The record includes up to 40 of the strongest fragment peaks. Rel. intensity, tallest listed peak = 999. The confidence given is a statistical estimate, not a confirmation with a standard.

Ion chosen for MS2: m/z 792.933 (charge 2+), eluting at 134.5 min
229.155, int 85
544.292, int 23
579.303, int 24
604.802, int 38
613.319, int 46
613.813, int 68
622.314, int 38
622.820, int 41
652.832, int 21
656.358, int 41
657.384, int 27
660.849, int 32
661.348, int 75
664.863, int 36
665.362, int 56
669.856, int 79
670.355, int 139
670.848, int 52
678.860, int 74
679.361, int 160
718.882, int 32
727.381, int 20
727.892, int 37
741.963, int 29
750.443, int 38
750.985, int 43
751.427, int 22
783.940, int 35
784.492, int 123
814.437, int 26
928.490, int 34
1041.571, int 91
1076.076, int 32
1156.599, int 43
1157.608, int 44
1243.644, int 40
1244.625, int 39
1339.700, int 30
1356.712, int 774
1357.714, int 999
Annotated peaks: 229.16 = y2 +PL, 544.29 = y5 +DSL, 657.38 = y6 +L, 1157.61 = y10, 579.30 = y10 2+, 814.44 = b7, 928.49 = b8 +N, 1041.57 = b9 +L, 1156.60 = b10 +D, 1243.64 = b11 +S, 622.31 = b11 2+, 1356.71 = b12 +L, 678.86 = b12 2+, 727.38 = b13 2+ +P, 613.32 = b11-H2O 2+, 613.81 = b11-NH3 2+, 1339.70 = b12-NH3, 669.86 = b12-H2O 2+, 670.36 = b12-NH3 2+, 718.88 = b13-NH3 2+, 783.94 = p-H2O 2+, 622.82 = b11 2+ M+1, 1357.71 = b12 M+1
Best hit: SLNLRETNLDSLPL - 0.99
Elemental formula: C68H117N19O24; Calculated mass: 1583.8519 Da; Cleavages seen: 8 of 13; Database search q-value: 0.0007; Protein's organism: Homo sapiens; Neutral mass: 1583.851 Da; Order not fixed by the main ion series: S1-L4, R5-T7

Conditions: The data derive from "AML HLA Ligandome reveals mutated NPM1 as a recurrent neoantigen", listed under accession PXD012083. Sample from Homo sapiens. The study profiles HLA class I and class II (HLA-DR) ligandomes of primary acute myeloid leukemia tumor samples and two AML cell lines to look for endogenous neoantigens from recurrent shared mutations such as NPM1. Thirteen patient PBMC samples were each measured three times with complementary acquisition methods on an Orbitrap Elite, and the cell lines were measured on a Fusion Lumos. Sample details: material: peripheral blood mononuclear cells; clinical group: acute myeloid leukemia; extract: HLA-bound peptides (immunoprecipitation). Enzyme: none (no digestion step). Precursors were fragmented using CID.